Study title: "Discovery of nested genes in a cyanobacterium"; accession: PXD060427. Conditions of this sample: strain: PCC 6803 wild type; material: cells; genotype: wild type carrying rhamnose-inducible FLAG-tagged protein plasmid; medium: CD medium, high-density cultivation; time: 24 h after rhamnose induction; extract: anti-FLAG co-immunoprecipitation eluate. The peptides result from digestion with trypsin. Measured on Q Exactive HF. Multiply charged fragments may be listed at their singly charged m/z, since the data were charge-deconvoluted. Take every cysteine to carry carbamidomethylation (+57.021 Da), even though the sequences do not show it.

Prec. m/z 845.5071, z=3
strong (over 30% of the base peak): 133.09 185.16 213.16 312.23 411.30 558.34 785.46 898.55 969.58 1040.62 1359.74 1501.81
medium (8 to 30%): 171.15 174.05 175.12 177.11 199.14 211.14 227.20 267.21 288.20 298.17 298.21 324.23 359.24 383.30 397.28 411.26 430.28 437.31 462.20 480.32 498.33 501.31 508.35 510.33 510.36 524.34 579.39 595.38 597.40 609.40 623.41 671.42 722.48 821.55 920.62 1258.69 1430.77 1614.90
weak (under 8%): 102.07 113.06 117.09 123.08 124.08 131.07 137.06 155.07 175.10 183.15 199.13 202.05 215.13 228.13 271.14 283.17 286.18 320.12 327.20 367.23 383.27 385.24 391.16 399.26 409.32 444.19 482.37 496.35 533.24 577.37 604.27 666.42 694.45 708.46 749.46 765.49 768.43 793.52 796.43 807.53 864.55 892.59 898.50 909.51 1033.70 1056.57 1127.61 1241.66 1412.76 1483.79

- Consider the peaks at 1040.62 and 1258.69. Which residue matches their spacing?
  The difference is 218.07, which corresponds to tryptophan (W) with dioxidation, residue mass 218.07.

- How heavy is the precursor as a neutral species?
  It is 2533.499 Da, since (m/z − 1.00728) × 3 gives that value.

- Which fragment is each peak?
  175.12 y1, 288.20 y2, 359.24 y3, 430.28 y4, 501.31 y5, 558.34 y6, 671.42 y7, 785.46 y8, 898.55 y9, 969.58 y10, 1040.62 y11, 1258.69 y12, 1359.74 y13, 1430.77 y14, 1501.81 y15, 1614.90 y16, 213.16 b2, 312.23 b3, 411.30 b4, 510.36 b5, 597.40 b6, 694.45 b7, 807.53 b8, 920.62 b9, 1033.70 b10, 768.43 y8-NH3, 1241.66 y12-NH3, 1412.76 y14-H2O, 1483.79 y15-H2O, 579.39 b6-H2O, 185.16 a2, 383.30 a4, 482.37 a5, 171.15 internal VV-CO, 183.15 internal PL-CO, 199.14 internal VV, 211.14 internal PL, 228.13 internal IN, 271.14 internal GAAA, 286.18 internal VVS, 298.17 internal SPL, 298.21 internal VVV, 320.12 internal TW(diox), 324.23 internal PLL, 327.20 internal AAAI, 385.24 internal VVVS, 391.16 internal ATW(diox), 411.26 internal SPLL, 437.31 internal PLLI, 462.20 internal AATW(diox), 508.35 internal PLLIA

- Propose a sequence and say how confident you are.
  1. VIVVVSPLLIAATW(diox)AAINIGAAAIR (confidence 0.90)

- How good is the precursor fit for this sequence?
  The calculated m/z comes out at 845.5071, for an error of 0.0 ppm.

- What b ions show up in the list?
  b2, b3, b4, b5, b6, b7, b8, b9 and b10.